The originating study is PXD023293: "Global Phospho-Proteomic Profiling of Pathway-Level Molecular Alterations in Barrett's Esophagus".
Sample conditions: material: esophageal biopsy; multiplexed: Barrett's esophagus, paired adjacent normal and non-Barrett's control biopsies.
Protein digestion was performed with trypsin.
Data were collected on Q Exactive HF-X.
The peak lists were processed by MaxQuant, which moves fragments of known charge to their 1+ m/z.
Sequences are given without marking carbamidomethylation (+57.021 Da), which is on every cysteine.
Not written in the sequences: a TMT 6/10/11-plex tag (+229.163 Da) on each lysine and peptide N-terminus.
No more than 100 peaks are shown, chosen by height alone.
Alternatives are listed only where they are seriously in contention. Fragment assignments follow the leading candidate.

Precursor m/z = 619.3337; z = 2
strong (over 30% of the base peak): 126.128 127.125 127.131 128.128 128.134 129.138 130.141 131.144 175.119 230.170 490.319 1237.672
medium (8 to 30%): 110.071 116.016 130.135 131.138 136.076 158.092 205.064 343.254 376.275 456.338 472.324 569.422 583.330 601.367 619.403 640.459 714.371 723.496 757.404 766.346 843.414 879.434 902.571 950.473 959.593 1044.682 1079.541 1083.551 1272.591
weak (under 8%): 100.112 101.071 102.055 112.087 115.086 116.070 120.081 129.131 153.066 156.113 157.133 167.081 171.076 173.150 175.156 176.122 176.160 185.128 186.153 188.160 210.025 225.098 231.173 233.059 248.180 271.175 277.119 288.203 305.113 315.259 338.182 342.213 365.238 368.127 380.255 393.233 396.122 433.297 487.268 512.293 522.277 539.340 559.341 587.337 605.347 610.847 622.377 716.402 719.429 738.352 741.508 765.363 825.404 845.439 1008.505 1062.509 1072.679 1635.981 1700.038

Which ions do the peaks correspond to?
y1 at 175.119 | y2 at 288.203 | y4 at 472.324 | y5 at 601.367 | y6 at 716.402 | y7 at 845.439 | b1 at 393.233 | b2 at 522.277 | b4 at 766.346 | b5 at 879.434 | b6 at 950.473 | y1-NH3 at 158.092 | y2-NH3 at 271.175 | y3-NH3 at 342.213 | a1 at 365.238 | a4 at 738.352 | precursor at 1237.672 | imm. E at 102.055 | imm. R-NH3 at 112.087 | imm. Y at 136.076 | tag ion at 230.170 | reporter at 126.128 | reporter at 127.125 | reporter at 127.131 | reporter at 128.128 | reporter at 128.134 | reporter at 129.131 | reporter at 129.138 | reporter at 130.135 | reporter at 130.141 | reporter at 131.138 | reporter at 131.144 | y1 isotope at 176.122 | tag ion isotope at 231.173

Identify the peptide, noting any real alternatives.
YEN(deam)ELALR (confidence 0.99)

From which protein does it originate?
Keratin, type I cytoskeletal 15 (KRT15, P19012), residues 195 to 202; the same sequence is also encoded elsewhere (other genes: 2).